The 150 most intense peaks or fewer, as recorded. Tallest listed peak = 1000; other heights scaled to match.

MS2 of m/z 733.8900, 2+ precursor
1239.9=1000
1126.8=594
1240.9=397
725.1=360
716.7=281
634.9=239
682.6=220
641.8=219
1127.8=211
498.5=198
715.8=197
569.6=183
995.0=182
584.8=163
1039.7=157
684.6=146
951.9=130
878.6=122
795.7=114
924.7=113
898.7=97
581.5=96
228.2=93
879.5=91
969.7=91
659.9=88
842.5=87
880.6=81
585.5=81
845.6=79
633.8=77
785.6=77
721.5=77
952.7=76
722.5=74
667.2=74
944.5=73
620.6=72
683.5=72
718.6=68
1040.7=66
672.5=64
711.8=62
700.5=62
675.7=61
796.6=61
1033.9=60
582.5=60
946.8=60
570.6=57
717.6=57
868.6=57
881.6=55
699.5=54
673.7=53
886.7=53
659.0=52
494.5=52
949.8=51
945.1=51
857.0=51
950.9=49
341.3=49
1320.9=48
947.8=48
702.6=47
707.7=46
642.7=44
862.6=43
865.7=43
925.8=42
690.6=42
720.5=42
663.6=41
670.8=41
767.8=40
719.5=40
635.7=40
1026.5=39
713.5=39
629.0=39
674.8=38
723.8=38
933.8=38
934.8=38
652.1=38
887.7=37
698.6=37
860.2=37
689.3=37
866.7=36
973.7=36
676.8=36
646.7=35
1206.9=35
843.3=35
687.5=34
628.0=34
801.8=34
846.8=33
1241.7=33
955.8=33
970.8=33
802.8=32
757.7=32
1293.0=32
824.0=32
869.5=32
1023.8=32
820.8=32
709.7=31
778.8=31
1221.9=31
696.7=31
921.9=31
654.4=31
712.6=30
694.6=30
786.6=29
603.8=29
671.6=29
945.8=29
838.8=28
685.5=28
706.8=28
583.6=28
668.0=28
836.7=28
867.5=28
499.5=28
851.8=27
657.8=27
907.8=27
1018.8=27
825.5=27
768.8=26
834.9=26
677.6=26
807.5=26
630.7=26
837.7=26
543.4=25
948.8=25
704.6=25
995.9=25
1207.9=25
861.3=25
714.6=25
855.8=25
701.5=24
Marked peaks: 228.2 b2, 494.5 y4, 543.4 b5, 581.5 y5, 672.5 b6, 682.6 y6, 683.5 y6 M+1, 684.6 y12 2+, 725.1 prec-H2O 2+, 785.6 b7, 786.6 b7 M+1, 795.7 y7, 796.6 y7 M+1, 868.6 b8-H2O, 869.5 b8-H2O M+1, 924.7 y8, 925.8 y8 M+1, 973.7 b9, 1039.7 y9, 1040.7 y9 M+1, 1126.8 y10, 1127.8 y10 M+1, 1239.9 y11, 1240.9 y11 M+1, 1320.9 b12
Possible identities:
1. VQLSDEITSSLFK	firm, 99%
PTMs: none; Formula: C65H107N15O23; Precursor mass error: -0.7 ppm; Bonds covered: 10 of 12; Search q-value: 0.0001; Precursor neutral mass: 1465.765 Da

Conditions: The sample was sourced from Selaginella moellendorffii. Conditions of this sample: run type: fraction series; material: green tissue; extract: native protein extract, size exclusion chromatography; fraction: SEC fraction 20. Cleaved with trypsin. The instrument in this experiment was Orbitrap Fusion Lumos. The fragment scans are low resolution (about ±0.5 m/z).